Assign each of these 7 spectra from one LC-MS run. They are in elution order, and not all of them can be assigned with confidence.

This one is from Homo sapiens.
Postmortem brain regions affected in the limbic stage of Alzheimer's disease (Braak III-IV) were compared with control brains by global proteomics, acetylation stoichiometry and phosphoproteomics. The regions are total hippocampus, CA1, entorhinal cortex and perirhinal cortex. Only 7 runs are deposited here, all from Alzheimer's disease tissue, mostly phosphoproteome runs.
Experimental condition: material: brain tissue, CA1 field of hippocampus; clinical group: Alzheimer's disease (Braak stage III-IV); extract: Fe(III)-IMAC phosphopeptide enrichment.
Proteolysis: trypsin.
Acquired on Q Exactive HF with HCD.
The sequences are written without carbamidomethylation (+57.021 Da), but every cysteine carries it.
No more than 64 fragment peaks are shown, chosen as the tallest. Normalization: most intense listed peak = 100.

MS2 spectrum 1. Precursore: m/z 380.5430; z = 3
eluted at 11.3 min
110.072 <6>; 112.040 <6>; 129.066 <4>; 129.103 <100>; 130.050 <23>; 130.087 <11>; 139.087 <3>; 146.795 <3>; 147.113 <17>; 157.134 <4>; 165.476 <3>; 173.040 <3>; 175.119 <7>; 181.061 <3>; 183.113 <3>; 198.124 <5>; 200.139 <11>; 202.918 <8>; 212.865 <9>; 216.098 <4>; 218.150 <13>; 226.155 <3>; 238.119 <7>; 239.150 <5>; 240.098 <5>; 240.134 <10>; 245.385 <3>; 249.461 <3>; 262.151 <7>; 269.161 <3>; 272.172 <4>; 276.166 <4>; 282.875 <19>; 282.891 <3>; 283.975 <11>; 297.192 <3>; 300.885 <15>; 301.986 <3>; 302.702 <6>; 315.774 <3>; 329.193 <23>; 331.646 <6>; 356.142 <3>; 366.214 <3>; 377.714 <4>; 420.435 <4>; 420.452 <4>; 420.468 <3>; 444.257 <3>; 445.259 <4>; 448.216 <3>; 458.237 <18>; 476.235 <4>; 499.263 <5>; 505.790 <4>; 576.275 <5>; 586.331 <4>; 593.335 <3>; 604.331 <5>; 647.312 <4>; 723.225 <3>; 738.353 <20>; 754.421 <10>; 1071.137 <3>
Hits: {"(ac)-SQKPAKEGPR": 0.99}
PTMs: acetylation on the N-terminus
Matched intensity: 20%
Cleavages seen: 7 of 9
Observed mass: 1138.607 Da
What each peak is: 130.050 -> b1+; 175.119 -> y1+; 240.098 -> b2-H2O+; 272.172 -> y2+; 329.193 -> y3+; 377.714 -> y7++; 458.237 -> y4+; 505.790 -> y9++; 586.331 -> y5+; 754.421 -> y7+

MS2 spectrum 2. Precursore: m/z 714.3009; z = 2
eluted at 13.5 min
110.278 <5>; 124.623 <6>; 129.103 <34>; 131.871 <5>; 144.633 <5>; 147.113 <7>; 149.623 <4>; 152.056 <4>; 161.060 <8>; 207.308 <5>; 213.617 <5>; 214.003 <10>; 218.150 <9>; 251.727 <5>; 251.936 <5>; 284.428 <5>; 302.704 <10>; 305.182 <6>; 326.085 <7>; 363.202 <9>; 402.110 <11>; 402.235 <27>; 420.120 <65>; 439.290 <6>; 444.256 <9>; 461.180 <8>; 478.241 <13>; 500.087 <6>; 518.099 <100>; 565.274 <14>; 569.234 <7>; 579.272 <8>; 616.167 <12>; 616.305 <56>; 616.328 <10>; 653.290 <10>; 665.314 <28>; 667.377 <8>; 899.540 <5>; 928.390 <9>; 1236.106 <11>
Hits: {"TEKHS(ph)PVS(ph)PSAK": 0.85, "T(ph)EKHSPVS(ph)PSAK": 0.15}
PTMs: phosphorylation on S5 and phosphorylation on S8
Matched intensity: 30%
Cleavages seen: 5 of 11
Observed mass: 1426.587 Da
What each peak is (first sequence): 129.103 -> y1-H2O+; 147.113 -> y1+; 218.150 -> y2+; 305.182 -> y3+; 402.235 -> y4+; 461.180 -> int(PVS(ph)P); 478.241 -> b4-H2O+; 565.274 -> b5-H3PO4+; 569.234 -> y5+; 665.314 -> prec-H3PO4++; 667.377 -> y7-H3PO4+; 928.390 -> b8-H3PO4+

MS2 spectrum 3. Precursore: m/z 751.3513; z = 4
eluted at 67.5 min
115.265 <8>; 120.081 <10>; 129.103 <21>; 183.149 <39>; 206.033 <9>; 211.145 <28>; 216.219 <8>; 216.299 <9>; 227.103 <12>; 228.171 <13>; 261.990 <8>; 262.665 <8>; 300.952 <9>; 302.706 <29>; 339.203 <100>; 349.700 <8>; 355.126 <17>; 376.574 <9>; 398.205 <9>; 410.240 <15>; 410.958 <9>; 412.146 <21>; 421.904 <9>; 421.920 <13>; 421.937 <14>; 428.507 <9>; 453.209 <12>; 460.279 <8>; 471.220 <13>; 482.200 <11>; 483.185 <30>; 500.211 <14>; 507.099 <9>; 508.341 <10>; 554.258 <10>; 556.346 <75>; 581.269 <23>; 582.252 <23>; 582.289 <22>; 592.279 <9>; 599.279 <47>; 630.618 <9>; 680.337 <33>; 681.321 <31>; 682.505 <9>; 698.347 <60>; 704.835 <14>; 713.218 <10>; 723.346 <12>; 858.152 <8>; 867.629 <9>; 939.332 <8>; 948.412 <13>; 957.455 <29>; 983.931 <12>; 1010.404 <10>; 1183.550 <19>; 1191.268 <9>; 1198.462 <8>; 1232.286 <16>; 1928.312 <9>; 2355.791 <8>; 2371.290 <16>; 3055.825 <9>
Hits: {"QENGAVVPLQAGDGEEGPAPEPHS(ph)PPSKK": 0.90}
PTMs: phosphorylation on S24
Matched intensity: 65%
Cleavages seen: 10 of 28
Observed mass: 3001.376 Da
What each peak is: 129.103 -> y1-H2O+; 183.149 -> int(PL-CO); 211.145 -> int(PL); 227.103 -> int(PE); 339.203 -> int(PLQ); 355.126 -> b3-NH3+; 410.240 -> int(PLQA); 412.146 -> b4-NH3+; 482.200 -> b5-H2O+; 483.185 -> b5-NH3+; 500.211 -> b5+; 556.346 -> y5+; 581.269 -> b6-H2O+; 582.252 -> b6-NH3+; 582.289 -> int(PLQAGD); 592.279 -> y10++; 599.279 -> b6+; 680.337 -> b7-H2O+; 681.321 -> b7-NH3+; 698.347 -> b7+; 704.835 -> y13++; 723.346 -> y6+; 948.412 -> y18++; 957.455 -> y8+; 983.931 -> y19++; 1183.550 -> y10+

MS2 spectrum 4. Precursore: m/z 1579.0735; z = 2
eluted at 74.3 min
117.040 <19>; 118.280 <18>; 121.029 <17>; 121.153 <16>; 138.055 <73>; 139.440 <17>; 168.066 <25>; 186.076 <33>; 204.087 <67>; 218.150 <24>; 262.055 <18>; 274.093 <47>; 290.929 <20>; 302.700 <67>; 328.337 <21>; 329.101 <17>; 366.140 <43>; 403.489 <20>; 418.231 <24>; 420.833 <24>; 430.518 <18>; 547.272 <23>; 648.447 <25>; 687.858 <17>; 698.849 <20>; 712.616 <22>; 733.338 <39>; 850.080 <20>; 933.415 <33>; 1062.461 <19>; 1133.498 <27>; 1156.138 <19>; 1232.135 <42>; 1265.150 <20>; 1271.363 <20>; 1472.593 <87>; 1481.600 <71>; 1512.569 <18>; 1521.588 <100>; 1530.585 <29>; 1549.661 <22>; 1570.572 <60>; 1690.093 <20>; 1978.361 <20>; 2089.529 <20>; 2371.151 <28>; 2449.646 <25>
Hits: {"EGS(ph)S(ph)EKEEGEQEEGETEAEAEGEEAEAK": 0.85, "something else": 0.15}
PTMs: phosphorylation on S3 and phosphorylation on S4
Matched intensity: 18%
Cleavages seen: 8 of 27
Observed mass: 3156.132 Da
What each peak is: 218.150 -> y2+; 418.231 -> y4+; 547.272 -> y5+; 733.338 -> y7+; 933.415 -> y9+; 1062.461 -> y10+; 1133.498 -> y11+; 1549.661 -> y15+; 1570.572 -> prec-NH3++

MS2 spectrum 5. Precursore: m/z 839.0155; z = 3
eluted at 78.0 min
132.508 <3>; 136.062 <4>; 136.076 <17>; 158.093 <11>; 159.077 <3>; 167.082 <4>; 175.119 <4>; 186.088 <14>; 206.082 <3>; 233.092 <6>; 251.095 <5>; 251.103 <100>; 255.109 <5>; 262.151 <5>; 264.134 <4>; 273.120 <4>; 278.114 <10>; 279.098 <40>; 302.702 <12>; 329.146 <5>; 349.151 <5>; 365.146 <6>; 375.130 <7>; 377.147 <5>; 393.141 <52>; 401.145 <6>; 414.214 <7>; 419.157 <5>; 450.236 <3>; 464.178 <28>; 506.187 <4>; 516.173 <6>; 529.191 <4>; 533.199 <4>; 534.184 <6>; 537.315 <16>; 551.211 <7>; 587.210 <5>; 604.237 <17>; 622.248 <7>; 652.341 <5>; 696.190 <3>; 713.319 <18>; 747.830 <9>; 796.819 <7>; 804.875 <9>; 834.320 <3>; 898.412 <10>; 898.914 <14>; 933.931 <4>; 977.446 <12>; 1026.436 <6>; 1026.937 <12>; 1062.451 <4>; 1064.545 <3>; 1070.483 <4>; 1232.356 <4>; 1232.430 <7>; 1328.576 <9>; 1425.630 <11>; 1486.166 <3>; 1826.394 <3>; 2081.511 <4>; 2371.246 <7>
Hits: {"DYNASASTIS(ph)PPSSM(ox)EEDKFSR": 0.99}
PTMs: phosphorylation on S10 and oxidation on M15
Matched intensity: 78%
Cleavages seen: 12 of 21
Observed mass: 2514.025 Da
What each peak is: 136.076 -> imm(Y); 158.093 -> y1-NH3+; 159.077 -> int(AS); 175.119 -> y1+; 186.088 -> int(NA); 251.103 -> a2+; 255.109 -> int(NAS-H2O); 262.151 -> y2+; 273.120 -> int(NAS); 278.114 -> int(YN); 279.098 -> b2+; 349.151 -> int(YNA); 365.146 -> a3+; 375.130 -> b3-H2O+; 393.141 -> b3+; 419.157 -> int(PSSM(ox)); 464.178 -> b4+; 533.199 -> b5-H2O+; 534.184 -> b5-NH3+; 537.315 -> y4+; 551.211 -> b5+; 604.237 -> b6-H2O+; 622.248 -> b6+; 652.341 -> y5+; 713.319 -> y12++; 747.830 -> y13-H3PO4++; 796.819 -> y13++; 898.412 -> y16-H3PO4++; 898.914 -> y16-H3PO4++ M+1; 933.931 -> y17-H3PO4++; 977.446 -> y18-H3PO4++; 1026.436 -> y18++; 1026.937 -> y18++ M+1; 1328.576 -> y11+; 1425.630 -> y12+

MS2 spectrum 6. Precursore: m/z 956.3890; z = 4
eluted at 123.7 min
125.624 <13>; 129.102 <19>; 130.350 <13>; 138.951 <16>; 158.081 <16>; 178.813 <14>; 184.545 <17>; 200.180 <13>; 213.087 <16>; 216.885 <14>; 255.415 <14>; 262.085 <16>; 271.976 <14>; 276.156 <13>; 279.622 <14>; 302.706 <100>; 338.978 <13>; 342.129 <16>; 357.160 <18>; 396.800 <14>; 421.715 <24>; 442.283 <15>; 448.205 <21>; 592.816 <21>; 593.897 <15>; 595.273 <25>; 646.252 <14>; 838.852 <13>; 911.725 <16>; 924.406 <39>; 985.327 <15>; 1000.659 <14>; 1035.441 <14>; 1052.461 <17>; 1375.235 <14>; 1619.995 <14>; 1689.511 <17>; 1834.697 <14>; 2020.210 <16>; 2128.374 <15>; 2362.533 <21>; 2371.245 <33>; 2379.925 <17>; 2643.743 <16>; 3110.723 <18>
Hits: {"CTIAGVAYGHVPEPEDYGCS(ph)PDEWQNSQFGDEK": 0.50, "something else": 0.50}
Observed mass: 3821.527 Da
What each peak is: 129.102 -> y1-H2O+; 262.085 -> b2+; 276.156 -> y2+; 357.160 -> b3-H2O+; 448.205 -> y4+; 595.273 -> y5+; 924.406 -> y8+; 1035.441 -> y9-NH3+; 1052.461 -> y9+

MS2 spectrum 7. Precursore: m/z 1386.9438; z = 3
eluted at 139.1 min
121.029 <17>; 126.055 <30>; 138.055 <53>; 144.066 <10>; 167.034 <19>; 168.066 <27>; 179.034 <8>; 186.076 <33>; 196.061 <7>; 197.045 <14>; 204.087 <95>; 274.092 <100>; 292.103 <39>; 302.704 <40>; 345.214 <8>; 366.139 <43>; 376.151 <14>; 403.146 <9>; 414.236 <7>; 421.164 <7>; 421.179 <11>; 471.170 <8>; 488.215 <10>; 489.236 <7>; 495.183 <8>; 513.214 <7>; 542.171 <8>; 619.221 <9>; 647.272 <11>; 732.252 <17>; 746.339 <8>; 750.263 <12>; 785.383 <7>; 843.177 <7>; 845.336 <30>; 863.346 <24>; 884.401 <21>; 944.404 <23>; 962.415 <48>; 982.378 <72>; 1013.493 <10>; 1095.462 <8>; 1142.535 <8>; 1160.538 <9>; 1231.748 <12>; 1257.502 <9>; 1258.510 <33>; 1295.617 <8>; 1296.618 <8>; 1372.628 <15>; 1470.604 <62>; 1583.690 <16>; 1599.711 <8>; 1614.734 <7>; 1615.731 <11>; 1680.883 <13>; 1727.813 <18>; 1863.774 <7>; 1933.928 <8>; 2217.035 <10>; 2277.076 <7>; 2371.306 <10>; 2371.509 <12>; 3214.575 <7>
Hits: {"SESGEEMLVPFQDTPVEVEQNTELPDYLPEDES(ph)PTK": 0.90}
PTMs: phosphorylation on S33
Matched intensity: 34%
Cleavages seen: 9 of 35
Observed mass: 4157.810 Da
What each peak is: 345.214 -> y3+; 376.151 -> int(PDY); 403.146 -> int(ESGE); 414.236 -> y4-H3PO4+; 471.170 -> int(PEDE); 488.215 -> int(PFQD); 489.236 -> int(LPDY); 495.183 -> y4-NH3+; 619.221 -> b6+; 732.252 -> b7-H2O+; 750.263 -> b7+; 845.336 -> b8-H2O+; 863.346 -> b8+; 884.401 -> y8-H3PO4+; 944.404 -> b9-H2O+; 962.415 -> b9+; 982.378 -> y8+; 1095.462 -> y9+; 1372.628 -> y12-H3PO4+; 1470.604 -> y12+; 1583.690 -> y13+